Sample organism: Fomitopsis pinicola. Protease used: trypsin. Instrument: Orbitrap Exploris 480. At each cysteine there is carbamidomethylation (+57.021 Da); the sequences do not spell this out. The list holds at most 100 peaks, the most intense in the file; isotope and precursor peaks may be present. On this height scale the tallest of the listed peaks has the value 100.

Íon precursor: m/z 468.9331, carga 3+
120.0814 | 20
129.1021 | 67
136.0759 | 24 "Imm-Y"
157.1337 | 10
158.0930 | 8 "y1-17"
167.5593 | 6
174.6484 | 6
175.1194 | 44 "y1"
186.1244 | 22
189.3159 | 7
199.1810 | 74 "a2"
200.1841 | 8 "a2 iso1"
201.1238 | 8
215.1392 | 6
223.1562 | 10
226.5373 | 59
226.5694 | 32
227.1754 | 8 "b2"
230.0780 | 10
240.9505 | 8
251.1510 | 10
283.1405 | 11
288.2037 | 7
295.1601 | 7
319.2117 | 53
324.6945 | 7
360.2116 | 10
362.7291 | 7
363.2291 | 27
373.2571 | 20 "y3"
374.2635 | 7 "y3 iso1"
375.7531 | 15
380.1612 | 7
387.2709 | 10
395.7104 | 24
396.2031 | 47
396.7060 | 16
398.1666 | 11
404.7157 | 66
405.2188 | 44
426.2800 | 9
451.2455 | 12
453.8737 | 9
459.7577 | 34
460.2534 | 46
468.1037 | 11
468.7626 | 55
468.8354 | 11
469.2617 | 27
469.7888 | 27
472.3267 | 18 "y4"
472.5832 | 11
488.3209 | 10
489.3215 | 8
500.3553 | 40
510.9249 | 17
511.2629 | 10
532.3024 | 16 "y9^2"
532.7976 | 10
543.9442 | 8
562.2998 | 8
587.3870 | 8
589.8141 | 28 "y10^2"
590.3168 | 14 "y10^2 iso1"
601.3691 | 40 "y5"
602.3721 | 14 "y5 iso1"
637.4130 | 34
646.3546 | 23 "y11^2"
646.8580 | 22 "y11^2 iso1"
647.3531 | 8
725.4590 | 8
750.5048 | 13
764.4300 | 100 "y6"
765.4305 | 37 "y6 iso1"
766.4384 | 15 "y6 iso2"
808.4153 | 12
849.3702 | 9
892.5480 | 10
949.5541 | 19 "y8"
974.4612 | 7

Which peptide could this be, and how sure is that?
{"LLDNGKYEVVVR": 0.99}

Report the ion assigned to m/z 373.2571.
That peak, m/z 373.2571, is y3: the last 3 residues (VVR), charge 1+.

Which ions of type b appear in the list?
b2.